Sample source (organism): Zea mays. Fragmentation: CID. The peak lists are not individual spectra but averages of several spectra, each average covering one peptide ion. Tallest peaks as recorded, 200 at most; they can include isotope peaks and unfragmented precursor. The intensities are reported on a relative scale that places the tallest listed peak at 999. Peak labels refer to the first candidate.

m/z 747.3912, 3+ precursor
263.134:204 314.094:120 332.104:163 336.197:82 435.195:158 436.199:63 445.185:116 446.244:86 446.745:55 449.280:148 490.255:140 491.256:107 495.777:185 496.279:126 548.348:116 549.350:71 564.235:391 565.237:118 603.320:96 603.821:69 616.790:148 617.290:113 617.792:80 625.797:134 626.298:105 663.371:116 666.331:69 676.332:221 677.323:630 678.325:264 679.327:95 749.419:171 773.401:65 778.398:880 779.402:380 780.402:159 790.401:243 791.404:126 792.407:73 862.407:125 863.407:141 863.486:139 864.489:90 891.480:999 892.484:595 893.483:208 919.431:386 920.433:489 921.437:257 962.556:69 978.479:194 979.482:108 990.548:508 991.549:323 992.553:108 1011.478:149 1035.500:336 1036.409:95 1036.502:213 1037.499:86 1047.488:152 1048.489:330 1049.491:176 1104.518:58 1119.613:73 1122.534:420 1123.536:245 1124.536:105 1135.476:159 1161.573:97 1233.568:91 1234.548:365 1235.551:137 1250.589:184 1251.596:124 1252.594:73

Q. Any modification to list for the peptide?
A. Yes, this peptide has carbamidomethylation on C18.

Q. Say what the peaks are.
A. 435.195 (y3 +C(cam)QK), 564.235 (y4 +E), 677.323 (y5 +I), 790.401 (y6 +L), 978.479 (y8 +ST), 1035.500 (y9 +G), 1122.534 (y10 +S), 1250.589 (y11 +Q), 625.797 (y11^2), 336.197 (b3 +HVV), 449.280 (b4 +I), 548.348 (b5 +V), 663.371 (b6 +D), 778.398 (b7 +D), 891.480 (b8 +L), 446.244 (b8^2), 990.548 (b9 +V), 495.777 (b9^2), 603.320 (b11^2 +QS), 1104.518 (y10-H2O), 1233.568 (y11-NH3), 616.790 (y11-H2O^2), 863.486 (a8), 962.556 (a9), 436.199 (y3+i), 446.745 (b8^2+i), 496.279 (b9^2+i), 549.350 (b5+i), 565.237 (y4+i), 603.821 (b11^2+i), 617.290 (y11-H2O^2+i), 617.792 (y11-H2O^2+2i), 626.298 (y11^2+i), 678.325 (y5+i), 679.327 (y5+2i), 779.402 (b7+i), 780.402 (b7+2i), 791.404 (y6+i), 792.407 (y6+2i), 864.489 (a8+i), 892.484 (b8+i), 893.483 (b8+2i), 979.482 (y8+i), 991.549 (b9+i), 992.553 (b9+2i), 1036.502 (y9+i), 1037.499 (y9+2i), 1123.536 (y10+i), 1124.536 (y10+2i), 1251.596 (y11+i), 1252.594 (y11+2i)

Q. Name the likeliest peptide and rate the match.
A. HVVIVDDLVQSGSTLIEC(cam)QK (prob. 0.98)

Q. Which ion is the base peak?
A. Assignment for m/z 891.480: b8, i.e. the first 8 residues (HVVIVDDL), charge 1+.

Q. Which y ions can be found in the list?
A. y3, y4, y5, y6, y8, y9, y10 and y11.

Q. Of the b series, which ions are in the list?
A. b3, b4, b5, b6, b7, b8, b9 and b11.

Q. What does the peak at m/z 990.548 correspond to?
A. The annotation at m/z 990.548 is b9, which stands for the first 9 residues (HVVIVDDLV), charge 1+.